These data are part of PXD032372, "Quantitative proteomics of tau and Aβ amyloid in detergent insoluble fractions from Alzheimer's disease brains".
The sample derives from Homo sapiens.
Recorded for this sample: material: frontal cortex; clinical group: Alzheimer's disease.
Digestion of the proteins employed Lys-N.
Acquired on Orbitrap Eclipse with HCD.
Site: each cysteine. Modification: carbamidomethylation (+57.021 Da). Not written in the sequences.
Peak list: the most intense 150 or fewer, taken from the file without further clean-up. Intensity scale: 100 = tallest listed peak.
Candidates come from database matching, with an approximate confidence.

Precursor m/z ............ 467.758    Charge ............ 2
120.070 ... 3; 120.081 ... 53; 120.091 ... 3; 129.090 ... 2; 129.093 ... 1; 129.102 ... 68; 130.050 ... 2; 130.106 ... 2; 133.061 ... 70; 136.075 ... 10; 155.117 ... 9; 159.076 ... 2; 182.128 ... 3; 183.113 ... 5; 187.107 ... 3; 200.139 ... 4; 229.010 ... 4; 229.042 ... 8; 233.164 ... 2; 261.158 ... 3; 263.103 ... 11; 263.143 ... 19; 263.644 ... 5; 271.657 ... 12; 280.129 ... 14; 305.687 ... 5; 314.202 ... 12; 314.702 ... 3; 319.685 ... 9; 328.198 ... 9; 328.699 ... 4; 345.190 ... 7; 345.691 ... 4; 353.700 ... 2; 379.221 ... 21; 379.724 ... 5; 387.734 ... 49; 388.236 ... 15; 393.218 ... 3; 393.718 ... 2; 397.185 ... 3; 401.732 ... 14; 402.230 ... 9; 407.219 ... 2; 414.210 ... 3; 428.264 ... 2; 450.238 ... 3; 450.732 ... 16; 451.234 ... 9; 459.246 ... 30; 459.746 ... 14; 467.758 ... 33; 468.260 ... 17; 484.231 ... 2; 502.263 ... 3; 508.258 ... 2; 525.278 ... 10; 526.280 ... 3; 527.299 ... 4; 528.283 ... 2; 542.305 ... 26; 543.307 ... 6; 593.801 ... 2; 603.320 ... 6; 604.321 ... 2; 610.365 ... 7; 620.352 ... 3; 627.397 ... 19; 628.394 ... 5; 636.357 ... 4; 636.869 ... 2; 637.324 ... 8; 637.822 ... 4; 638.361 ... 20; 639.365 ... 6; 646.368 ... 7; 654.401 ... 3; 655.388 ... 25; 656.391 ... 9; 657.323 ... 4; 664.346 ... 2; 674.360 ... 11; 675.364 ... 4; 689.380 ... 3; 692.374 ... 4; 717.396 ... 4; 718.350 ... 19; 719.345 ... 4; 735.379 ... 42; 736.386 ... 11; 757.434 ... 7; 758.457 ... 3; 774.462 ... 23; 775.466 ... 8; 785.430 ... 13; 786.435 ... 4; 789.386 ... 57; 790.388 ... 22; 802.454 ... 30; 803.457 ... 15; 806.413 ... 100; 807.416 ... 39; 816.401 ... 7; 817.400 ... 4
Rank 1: KAARDIFN (0.99)
Mods: none | Monoisotopic mass: 933.5032 Da | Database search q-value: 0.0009 | Measured neutral mass: 933.501 Da | Residues the ladder does not order: R4-D5
Peak identities:
mz,ion
133.06,y1
280.13,y2
664.35,y5
735.38,y6
806.41,y7
200.14,b2
542.31,b5
271.66,b5^2
655.39,b6
328.20,b6^2
802.45,b7
401.73,b7^2
263.10,y2-17
718.35,y6-17
789.39,y7-17
182.13,b2-18
183.11,b2-17
525.28,b5-17
263.14,b5-17^2
638.36,b6-17
319.69,b6-17^2
785.43,b7-17
627.40,a6
774.46,a7
459.25,precursor-17^2
467.76,precursor^2
233.16,IF-28 internal
261.16,IF internal
414.21,AARD internal
120.08,imm F
263.64,b5-17^2+i
328.70,b6^2+i
402.23,b7^2+i
459.75,precursor-17^2+i
468.26,precursor^2+i
526.28,b5-17+i
543.31,b5+i
639.37,b6-17+i
656.39,b6+i
736.39,y6+i
775.47,a7+i
786.44,b7-17+i
790.39,y7-17+i
803.46,b7+i
807.42,y7+i